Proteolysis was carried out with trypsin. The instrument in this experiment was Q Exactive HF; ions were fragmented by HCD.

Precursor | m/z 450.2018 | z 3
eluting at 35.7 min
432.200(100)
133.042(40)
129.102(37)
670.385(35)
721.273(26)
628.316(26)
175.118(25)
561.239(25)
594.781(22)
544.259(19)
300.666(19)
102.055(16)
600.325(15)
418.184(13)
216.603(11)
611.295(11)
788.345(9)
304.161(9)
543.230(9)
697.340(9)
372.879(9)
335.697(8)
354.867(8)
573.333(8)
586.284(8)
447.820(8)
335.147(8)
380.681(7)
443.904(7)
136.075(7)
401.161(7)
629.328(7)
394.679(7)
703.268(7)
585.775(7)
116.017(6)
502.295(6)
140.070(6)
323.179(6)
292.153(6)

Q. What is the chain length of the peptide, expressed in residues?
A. Residue count: 10.

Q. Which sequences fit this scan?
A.
1. C(cam)TRPIC(cam)EPC(cam)R (confidence 99%)

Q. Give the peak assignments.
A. 102.055 -> E immonium, 133.042 -> a1, 175.118 -> y1, 216.603 -> y3²⁺, 335.147 -> y2, 394.679 -> b6²⁺, 401.161 -> b3-NH3, 418.184 -> b3, 432.200 -> y3, 543.230 -> y4-H2O, 544.259 -> y8²⁺, 561.239 -> y4, 585.775 -> y9-H2O²⁺, 594.781 -> y9²⁺, 600.325 -> a5, 611.295 -> b5-NH3, 628.316 -> b5, 703.268 -> y5-H2O, 721.273 -> y5, 788.345 -> b6